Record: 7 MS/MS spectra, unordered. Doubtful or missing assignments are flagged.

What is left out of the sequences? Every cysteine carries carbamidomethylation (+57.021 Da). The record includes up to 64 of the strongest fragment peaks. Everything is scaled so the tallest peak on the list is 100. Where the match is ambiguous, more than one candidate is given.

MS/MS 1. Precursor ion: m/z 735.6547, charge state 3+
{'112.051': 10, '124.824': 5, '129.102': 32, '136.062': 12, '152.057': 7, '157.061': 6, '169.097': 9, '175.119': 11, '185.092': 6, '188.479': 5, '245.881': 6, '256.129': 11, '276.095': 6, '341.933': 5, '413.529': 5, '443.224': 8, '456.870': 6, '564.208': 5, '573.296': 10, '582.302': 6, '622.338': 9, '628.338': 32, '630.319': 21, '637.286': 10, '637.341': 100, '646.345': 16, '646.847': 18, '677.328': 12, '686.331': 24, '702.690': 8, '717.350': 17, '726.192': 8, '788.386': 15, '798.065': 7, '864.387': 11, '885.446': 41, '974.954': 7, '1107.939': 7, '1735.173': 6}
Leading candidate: no reliable match

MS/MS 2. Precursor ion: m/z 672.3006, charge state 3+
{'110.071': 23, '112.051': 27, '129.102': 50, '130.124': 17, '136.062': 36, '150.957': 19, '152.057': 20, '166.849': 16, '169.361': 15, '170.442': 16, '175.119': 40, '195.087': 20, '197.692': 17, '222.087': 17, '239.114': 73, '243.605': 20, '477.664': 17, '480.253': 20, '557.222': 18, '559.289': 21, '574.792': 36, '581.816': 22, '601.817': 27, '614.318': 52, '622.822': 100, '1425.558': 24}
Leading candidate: unassigned

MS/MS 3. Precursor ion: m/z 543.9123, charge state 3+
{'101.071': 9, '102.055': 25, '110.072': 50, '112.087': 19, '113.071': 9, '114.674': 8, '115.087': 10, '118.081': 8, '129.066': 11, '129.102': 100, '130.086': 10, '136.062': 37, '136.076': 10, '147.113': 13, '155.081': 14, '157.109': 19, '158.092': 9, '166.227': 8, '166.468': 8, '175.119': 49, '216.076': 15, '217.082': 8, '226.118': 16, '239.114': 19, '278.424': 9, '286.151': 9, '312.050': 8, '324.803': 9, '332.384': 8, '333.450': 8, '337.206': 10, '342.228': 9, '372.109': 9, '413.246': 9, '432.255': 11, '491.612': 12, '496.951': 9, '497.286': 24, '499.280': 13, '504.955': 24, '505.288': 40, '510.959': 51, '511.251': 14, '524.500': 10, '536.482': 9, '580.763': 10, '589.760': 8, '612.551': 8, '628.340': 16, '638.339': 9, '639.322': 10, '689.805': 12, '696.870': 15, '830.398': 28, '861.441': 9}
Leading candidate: no reliable match

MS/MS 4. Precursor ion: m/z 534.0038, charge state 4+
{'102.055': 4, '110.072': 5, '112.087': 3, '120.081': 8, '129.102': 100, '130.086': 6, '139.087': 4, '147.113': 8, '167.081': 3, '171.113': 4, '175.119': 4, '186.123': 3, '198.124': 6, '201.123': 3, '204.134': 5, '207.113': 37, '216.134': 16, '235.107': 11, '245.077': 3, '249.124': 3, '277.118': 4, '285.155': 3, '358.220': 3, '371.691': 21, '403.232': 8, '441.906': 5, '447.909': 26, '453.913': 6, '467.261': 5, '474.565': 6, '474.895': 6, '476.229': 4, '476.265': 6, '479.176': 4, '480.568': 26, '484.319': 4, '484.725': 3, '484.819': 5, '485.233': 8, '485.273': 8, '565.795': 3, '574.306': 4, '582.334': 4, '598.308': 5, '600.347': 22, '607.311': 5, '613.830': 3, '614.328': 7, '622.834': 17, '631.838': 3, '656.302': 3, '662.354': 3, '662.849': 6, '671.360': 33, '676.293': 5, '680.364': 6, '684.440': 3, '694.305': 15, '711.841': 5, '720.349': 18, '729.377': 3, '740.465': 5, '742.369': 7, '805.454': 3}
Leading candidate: unidentified

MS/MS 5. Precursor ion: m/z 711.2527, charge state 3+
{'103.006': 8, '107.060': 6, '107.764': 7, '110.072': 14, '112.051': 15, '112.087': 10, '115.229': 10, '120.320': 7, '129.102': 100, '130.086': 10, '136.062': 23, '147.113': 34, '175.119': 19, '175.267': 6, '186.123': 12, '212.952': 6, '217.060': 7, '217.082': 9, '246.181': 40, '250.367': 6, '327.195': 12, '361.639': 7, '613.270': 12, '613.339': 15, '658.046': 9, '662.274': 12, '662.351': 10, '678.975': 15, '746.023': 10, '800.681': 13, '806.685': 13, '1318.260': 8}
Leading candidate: no reliable match

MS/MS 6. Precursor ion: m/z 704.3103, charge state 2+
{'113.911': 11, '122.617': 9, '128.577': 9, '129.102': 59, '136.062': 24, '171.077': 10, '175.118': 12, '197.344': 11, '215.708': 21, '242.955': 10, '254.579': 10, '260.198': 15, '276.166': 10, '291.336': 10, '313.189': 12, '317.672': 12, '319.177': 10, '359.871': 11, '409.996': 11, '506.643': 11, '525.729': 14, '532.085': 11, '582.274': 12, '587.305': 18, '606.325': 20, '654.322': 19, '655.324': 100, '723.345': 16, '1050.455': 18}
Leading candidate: no reliable match

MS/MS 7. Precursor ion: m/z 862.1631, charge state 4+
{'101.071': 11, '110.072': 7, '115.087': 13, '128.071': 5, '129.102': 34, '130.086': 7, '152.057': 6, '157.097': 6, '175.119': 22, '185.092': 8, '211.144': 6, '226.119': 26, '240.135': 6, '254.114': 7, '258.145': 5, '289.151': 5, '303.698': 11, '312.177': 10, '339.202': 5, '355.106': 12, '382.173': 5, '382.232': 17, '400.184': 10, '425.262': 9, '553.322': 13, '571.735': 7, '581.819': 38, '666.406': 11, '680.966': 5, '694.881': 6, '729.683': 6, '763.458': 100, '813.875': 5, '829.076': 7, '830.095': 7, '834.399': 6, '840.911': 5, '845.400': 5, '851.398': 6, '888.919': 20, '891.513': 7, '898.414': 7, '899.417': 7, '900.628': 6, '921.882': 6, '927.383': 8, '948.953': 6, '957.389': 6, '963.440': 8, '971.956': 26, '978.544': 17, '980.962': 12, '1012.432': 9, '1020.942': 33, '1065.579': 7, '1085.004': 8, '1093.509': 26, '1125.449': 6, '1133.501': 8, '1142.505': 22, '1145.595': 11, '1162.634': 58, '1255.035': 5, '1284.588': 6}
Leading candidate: KEESHSNDQSPQIRAS(ph)PSPQPSSQPLQIHR (70%) or KEESHSNDQS(ph)PQIRASPSPQPSSQPLQIHR (20%) or KEESHSNDQSPQIRASPS(ph)PQPSSQPLQIHR (5%)
The site of the modification is ambiguous.
Annotated peaks, taking the likeliest candidate: [(101.071, "immonium Q"), (110.072, "immonium H"), (175.119, "y1"), (185.092, "b3-H2O++"), (211.144, "int PL"), (226.119, "int PQ"), (240.135, "b2-H2O"), (258.145, "b2"), (312.177, "y2"), (339.202, "int PQI"), (382.232, "y6++"), (400.184, "int QPSS"), (425.262, "y3"), (553.322, "y4"), (571.735, "b10++"), (581.819, "y10++"), (666.406, "y5"), (763.458, "y6"), (845.400, "b15-H2O++"), (888.919, "b16-H3PO4++"), (891.513, "y7"), (927.383, "b8"), (978.544, "y8"), (980.962, "b18-H3PO4++"), (1020.942, "b18-H2O++"), (1065.579, "y9"), (1093.509, "b20-H3PO4++"), (1125.449, "b10-NH3"), (1133.501, "b20-H2O++"), (1145.595, "y10-NH3"), (1162.634, "y10")]

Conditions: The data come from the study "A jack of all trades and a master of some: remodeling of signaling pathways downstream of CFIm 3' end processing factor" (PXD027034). The biological source of the sample is Homo sapiens. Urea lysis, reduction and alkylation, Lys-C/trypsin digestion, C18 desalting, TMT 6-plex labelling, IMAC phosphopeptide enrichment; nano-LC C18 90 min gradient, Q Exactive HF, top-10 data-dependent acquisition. The peptides were measured on Q Exactive HF.